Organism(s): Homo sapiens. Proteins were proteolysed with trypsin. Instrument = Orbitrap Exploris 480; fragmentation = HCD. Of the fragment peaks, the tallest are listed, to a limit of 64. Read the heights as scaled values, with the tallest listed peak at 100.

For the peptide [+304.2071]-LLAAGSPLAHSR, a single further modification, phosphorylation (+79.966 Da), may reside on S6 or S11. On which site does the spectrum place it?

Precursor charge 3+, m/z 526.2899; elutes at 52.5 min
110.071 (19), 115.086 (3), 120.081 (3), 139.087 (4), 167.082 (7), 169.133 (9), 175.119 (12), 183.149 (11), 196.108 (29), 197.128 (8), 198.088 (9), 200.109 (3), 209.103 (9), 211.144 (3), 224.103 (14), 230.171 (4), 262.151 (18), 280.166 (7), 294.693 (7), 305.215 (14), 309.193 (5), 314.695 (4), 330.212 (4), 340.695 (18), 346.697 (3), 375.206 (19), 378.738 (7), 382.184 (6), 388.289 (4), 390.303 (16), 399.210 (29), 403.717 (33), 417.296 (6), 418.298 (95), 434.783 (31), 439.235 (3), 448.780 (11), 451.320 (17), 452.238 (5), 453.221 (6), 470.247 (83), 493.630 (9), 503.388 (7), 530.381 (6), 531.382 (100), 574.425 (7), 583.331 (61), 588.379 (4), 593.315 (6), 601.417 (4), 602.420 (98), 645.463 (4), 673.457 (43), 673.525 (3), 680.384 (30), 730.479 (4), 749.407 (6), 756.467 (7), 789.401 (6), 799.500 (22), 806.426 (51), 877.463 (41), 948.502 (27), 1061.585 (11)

Position of the modification: S6. Written out: [+304.2071]-LLAAGS[+79.9663]PLAHSR. The ions y4 at 470.247, y5 at 583.331 and y6 at 680.384 fit S6 and not S11.

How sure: 99%
Fragment ions:
* 175.119 = y1
* 262.151 = y2
* 399.210 = y3
* 200.109 = y3++
* 470.247 = y4
* 583.331 = y5
* 680.384 = y6
* 340.695 = y6++
* 418.298 = b1
* 531.382 = b2
* 602.420 = b3
* 673.457 = b4
* 730.479 = b5
* 382.184 = y3-NH3
* 452.238 = y4-H2O
* 453.221 = y4-NH3
* 749.407 = y7-H3PO4
* 375.206 = y7-H3PO4++
* 806.426 = y8-H3PO4
* 403.717 = y8-H3PO4++
* 877.463 = y9-H3PO4
* 439.235 = y9-H3PO4++
* 948.502 = y10-H3PO4
* 1061.585 = y11-H3PO4
* 799.500 = b6-H3PO4
* 390.303 = a1
* 503.388 = a2
* 574.425 = a3
* 645.463 = a4
* 493.630 = precursor-H3PO4+++
* 183.149 = internal PL-CO
* 209.103 = internal AH
* 211.144 = internal PL
* 110.071 = immonium H
* 305.215 = cleaved tag